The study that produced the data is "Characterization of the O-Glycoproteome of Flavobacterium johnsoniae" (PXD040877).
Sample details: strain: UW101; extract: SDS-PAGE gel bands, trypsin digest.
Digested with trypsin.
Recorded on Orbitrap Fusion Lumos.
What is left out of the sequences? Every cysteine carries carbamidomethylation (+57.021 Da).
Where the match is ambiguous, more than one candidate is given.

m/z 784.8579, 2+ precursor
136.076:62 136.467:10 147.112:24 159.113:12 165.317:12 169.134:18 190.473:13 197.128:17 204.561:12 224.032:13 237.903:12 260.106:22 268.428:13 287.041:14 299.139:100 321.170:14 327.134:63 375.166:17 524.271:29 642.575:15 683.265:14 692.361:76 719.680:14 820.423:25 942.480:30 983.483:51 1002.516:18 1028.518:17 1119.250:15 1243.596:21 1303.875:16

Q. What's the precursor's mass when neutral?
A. That works out to 1567.701 Da: (m/z − 1.00728) × 2.

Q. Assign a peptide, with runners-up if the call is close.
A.
  YYMQYGAPATEFK	firm, 99%

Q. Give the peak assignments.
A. immonium Y at 136.076, y1 at 147.112, int. MQ at 260.106, a2 at 299.139, b2 at 327.134, y4 at 524.271, y6 at 692.361, y8 at 820.423, y9 at 983.483

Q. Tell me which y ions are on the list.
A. y1, y4, y6, y8 and y9.

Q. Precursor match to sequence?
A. The calculated m/z equals 784.8581; accordingly, the error equals -0.3 ppm.

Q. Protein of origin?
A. Candidate beta-D-glycosidase/alpha-L-glycosidase Glycoside hydrolase family 43 (Fjoh_3519, A5FE30), residues 268 to 280.

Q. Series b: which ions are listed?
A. b2.